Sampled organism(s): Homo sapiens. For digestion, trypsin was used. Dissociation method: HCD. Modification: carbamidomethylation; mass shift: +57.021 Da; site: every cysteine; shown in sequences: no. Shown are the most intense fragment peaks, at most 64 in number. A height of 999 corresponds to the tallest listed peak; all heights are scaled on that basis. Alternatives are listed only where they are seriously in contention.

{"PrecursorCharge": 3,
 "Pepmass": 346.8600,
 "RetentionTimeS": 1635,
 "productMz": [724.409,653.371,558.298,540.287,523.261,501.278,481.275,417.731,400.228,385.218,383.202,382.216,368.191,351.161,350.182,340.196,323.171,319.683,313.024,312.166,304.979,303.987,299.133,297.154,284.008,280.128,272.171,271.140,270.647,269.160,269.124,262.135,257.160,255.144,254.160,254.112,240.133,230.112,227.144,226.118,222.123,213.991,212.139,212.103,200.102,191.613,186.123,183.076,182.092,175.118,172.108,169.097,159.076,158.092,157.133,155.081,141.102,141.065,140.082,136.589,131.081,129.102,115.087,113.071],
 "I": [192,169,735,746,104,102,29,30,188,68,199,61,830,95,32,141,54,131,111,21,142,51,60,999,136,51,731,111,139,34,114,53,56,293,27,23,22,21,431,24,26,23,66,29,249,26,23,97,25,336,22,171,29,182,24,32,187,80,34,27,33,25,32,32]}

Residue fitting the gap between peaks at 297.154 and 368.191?
Subtraction gives 71.037, which matches the residue mass of alanine (A) (71.037).

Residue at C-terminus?
Arginine (R)

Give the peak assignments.
175.12 (y1 +R) | 272.17 (y2 +P) | 136.59 (y2++) | 400.23 (y3 +Q) | 501.28 (y4 +T) | 558.30 (y5 +G) | 169.10 (b2 +PA) | 297.15 (b3 +Q) | 368.19 (b4 +A) | 481.28 (b5 +I) | 158.09 (y1-NH3) | 254.16 (y2-H2O) | 255.14 (y2-NH3) | 382.22 (y3-H2O) | 383.20 (y3-NH3) | 540.29 (y5-H2O) | 270.65 (y5-H2O++) | 271.14 (y5-NH3++) | 653.37 (y6-H2O) | 724.41 (y7-H2O) | 280.13 (b3-NH3) | 350.18 (b4-H2O) | 351.16 (b4-NH3) | 141.10 (a2) | 269.16 (a3) | 340.20 (a4) | 131.08 (GT-CO internal) | 141.07 (GT-H2O internal) | 159.08 (GT internal) | 172.11 (AQ-CO internal) | 200.10 (AQ internal) | 212.10 (TQ-H2O internal) | 226.12 (QP internal) | 230.11 (TQ internal)

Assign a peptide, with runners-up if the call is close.
PAQAIGTQPR
Reliability: 99%

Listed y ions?
y1, y2, y3, y4 and y5.

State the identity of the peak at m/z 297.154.
That's b3 at m/z 297.154, in other words the first 3 residues (PAQ), charge 1+.

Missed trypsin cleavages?
None present.

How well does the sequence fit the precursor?
The calculated value is m/z 346.8612, and the resulting error is -3.5 ppm.